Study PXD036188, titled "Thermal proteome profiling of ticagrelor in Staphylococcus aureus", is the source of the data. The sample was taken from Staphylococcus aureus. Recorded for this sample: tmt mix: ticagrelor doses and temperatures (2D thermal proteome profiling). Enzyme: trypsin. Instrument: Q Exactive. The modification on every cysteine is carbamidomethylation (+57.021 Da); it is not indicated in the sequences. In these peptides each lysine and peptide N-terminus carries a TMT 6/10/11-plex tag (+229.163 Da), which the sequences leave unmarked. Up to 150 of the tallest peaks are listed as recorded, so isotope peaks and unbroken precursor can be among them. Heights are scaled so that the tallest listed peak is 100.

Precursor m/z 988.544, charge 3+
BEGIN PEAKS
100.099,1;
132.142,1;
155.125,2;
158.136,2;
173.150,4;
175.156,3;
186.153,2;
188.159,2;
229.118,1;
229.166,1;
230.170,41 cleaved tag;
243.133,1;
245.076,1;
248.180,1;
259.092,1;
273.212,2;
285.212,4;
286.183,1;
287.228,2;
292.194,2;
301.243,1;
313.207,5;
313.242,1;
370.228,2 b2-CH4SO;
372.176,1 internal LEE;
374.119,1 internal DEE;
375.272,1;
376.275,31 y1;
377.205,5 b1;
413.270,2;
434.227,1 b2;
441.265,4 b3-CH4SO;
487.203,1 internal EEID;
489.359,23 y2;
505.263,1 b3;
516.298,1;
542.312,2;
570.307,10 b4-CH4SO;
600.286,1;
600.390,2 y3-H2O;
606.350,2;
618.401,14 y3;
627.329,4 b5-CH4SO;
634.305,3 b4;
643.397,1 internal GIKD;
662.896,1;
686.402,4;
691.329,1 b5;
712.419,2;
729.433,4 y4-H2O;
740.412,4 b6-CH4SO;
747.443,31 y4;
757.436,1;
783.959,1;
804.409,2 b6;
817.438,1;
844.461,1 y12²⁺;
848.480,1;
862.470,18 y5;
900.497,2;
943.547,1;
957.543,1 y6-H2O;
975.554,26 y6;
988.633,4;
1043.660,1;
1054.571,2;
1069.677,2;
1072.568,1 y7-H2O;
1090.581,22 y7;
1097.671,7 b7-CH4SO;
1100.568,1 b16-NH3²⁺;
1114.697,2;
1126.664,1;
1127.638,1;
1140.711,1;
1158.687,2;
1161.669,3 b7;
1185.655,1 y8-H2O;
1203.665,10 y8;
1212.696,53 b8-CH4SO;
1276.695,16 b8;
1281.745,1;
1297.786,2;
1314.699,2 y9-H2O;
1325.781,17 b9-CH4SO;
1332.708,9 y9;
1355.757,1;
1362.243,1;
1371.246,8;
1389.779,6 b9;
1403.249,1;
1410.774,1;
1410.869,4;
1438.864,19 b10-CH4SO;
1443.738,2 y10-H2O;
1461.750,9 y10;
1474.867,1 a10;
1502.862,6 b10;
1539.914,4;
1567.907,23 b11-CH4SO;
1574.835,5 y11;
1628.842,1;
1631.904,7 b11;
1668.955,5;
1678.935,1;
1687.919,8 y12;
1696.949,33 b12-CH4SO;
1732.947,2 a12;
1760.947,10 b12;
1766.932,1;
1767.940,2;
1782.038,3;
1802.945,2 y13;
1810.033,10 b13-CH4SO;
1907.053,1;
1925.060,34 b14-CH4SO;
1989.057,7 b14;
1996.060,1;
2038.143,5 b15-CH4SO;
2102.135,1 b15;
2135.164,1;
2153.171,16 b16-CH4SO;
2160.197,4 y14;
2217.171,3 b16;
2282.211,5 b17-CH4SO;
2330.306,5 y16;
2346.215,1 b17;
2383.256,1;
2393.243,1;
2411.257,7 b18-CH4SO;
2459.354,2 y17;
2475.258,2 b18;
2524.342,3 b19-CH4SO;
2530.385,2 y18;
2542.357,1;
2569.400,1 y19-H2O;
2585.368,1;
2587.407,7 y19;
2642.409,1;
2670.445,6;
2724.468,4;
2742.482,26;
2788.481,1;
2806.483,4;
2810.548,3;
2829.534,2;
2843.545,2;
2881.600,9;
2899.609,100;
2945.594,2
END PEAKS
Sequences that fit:
1) M(+15.99)GAEGIKDLLEEIDLDEELK (prob. 0.99)
Modifications: oxidation on M1
Explained intensity: 69%
Backbone bonds with an ion: 19 of 19